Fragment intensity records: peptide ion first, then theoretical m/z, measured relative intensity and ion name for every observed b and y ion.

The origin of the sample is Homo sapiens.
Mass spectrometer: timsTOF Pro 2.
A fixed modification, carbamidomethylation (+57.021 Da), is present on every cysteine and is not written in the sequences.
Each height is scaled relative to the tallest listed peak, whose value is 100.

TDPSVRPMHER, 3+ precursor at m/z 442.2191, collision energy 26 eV
217.082; 7 [b2]
304.162; 8 [y2]
441.220; 3 [y3]
462.745; 14 [y7 2+]
506.261; 100 [y8 2+]
511.248; 3 [b9 2+]
554.788; 85 [y9 2+]
572.261; 6 [y4]
612.301; 4 [y10 2+]
669.314; 7 [y5]

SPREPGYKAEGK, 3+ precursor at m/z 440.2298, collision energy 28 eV
333.177; 25 [y3]
341.193; 43 [b3]
404.214; 44 [y4]
425.227; 70 [y8 2+]
470.236; 44 [b4]
532.309; 27 [y5]
558.278; 28 [b10 2+]
586.788; 43 [b11 2+]
624.310; 100 [b6]
695.372; 85 [y6]
752.394; 27 [y7]
787.373; 58 [b7]
849.446; 12 [y8]
915.468; 56 [b8]

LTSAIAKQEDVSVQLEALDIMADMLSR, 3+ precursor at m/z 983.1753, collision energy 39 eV
262.151; 49 [y2]
375.235; 12 [y3]
486.292; 54 [b5]
506.276; 62 [y4]
529.280; 34 [b10 2+]
557.329; 55 [b6]
578.814; 11 [b11 2+]
621.302; 47 [y5]
622.330; 11 [b12 2+]
671.864; 50 [b13 2+]
692.340; 54 [y6]
735.894; 13 [b14 2+]
792.436; 68 [b15 2+]
803.402; 12 [y14 2+]
813.483; 12 [b8]
823.380; 58 [y7]
852.937; 36 [y15 2+]
856.957; 53 [b16 2+]
892.475; 30 [b17 2+]
936.464; 61 [y8]
942.525; 47 [b9]
949.017; 78 [b18 2+]
1006.531; 52 [b19 2+]
1051.491; 87 [y9]
1057.552; 57 [b10]
1063.073; 100 [b20 2+]
1128.593; 52 [b21 2+]
1132.051; 50 [y20 2+]
1156.621; 29 [b11]
1164.112; 11 [b22 2+]
1164.575; 50 [y10]
1235.612; 57 [y11]
1243.653; 23 [b12]
1342.721; 11 [b13]
1343.688; 45 [b25 2+]
1364.655; 11 [y12]

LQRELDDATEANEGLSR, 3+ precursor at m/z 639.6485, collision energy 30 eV
375.235; 100 [y3]
432.257; 47 [y4]
435.719; 35 [b7 2+]
488.738; 14 [y9 2+]
521.762; 92 [b9 2+]
527.294; 41 [b4]
586.283; 62 [b10 2+]
640.378; 27 [b5]
675.342; 32 [y6]
746.379; 55 [y7]
755.405; 13 [b6]
771.855; 13 [b14 2+]
870.432; 14 [b7]
875.422; 53 [y8]
941.469; 56 [b8]
976.469; 13 [y9]
1042.516; 31 [b9]
1171.559; 46 [b10]
1356.639; 14 [b12]